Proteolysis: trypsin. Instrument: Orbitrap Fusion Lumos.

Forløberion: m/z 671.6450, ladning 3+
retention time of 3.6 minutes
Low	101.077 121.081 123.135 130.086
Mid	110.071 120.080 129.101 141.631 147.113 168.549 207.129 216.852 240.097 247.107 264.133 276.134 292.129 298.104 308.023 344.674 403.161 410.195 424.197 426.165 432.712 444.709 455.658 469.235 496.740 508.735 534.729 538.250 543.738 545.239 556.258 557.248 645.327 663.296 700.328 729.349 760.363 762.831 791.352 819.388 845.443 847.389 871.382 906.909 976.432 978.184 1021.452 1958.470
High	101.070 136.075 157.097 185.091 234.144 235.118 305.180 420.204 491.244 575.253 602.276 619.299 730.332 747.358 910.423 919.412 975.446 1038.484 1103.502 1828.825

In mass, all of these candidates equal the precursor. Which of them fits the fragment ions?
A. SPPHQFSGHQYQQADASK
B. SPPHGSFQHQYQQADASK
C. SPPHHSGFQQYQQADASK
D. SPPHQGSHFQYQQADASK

C, peptide SPPHHSGFQQYQQADASK. The b and y ion matches total 13 for A, 13 for B, 18 for C and 13 for D.

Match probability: 0.99
Annotation:
| m/z | ion |
|---|---|
| 101.070 | Q immonium |
| 110.071 | H immonium |
| 120.080 | F immonium |
| 129.101 | y1-H2O |
| 130.086 | y1-NH3 |
| 136.075 | Y immonium |
| 147.113 | y1 |
| 157.097 | a2 |
| 185.091 | b2 |
| 234.144 | y2 |
| 235.118 | internal-PH |
| 264.133 | b3-H2O |
| 276.134 | internal-FQ |
| 292.129 | internal-QY |
| 305.180 | y3 |
| 420.204 | y4 |
| 424.197 | b8++ |
| 491.244 | y5 |
| 538.250 | b5-H2O |
| 543.738 | b10-NH3++ |
| 556.258 | b5 |
| 575.253 | y10-NH3++ |
| 602.276 | y6-NH3 |
| 619.299 | y6 |
| 663.296 | internal-PHHSGF |
| 700.328 | b7 |
| 729.349 | y13++ |
| 730.332 | y7-NH3 |
| 747.358 | y7 |
| 819.388 | a8 |
| 847.389 | b8 |
| 910.423 | y8 |
| 975.446 | b9 |
| 1021.452 | y9-NH3 |
| 1038.484 | y9 |
| 1103.502 | b10 |
| 1828.825 | y16 |